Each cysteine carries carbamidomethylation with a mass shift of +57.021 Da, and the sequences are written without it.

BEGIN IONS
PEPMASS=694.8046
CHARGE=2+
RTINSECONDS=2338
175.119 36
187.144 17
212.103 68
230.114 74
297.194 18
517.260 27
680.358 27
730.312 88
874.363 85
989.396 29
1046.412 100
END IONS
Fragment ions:
y1 175.119
y6 730.312
y8 874.363
y9 989.396
y10 1046.412
b3 230.114
b3-H2O 212.103
Possible identities:
1. GATLGDGSPNDNDR - 90%
PTMs: none; Molecular formula: C53H85N19O25; Calculated monoisotopic mass: 1387.5964 Da; Mass error: -1.3 ppm; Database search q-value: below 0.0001; Order taken from the database: G1-T3, G7-S8, P9-D13

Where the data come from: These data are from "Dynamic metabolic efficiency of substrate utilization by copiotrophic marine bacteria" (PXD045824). Species in the dataset: Alteromonas macleodii and Ruegeria pomeroyi DSS-3. Protein extracts, tryptic digest; trap and C18 Reprosil-Gold nanoLC column, 190 min formic acid/acetonitrile gradient; Orbitrap Fusion, orbitrap MS1 at 240000 resolution, data-dependent ion-trap MS/MS, label-free. The sample: strain: DSS-3; material: cells; medium: acetate. The sample was digested using trypsin. Data were collected on Orbitrap Fusion.